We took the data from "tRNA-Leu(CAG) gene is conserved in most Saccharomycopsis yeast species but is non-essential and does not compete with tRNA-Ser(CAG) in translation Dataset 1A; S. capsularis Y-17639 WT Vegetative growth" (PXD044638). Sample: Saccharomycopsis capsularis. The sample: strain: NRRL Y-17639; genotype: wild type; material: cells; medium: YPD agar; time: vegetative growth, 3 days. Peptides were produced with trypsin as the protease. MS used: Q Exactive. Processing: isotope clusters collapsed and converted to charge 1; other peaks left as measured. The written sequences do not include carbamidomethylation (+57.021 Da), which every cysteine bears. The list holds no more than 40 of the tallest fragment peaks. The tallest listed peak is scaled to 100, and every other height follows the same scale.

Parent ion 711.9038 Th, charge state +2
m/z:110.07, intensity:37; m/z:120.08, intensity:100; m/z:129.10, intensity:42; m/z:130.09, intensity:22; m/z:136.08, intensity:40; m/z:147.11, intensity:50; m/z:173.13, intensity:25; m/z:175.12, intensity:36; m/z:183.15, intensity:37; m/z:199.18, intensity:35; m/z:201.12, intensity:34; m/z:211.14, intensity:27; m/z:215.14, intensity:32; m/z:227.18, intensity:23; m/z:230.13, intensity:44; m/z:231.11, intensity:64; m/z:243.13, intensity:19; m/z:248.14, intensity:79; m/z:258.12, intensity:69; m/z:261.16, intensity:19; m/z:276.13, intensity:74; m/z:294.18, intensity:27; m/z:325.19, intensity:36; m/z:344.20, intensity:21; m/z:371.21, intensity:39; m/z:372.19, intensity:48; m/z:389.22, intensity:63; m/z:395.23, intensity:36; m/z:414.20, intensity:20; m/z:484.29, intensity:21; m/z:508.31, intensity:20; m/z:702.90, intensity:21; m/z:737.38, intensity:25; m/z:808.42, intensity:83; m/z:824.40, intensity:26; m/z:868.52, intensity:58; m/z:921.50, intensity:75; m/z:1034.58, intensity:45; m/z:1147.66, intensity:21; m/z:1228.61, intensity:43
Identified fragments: nothing assigned
Proposed peptide: no reliable match
Measured neutral mass: 1421.793 Da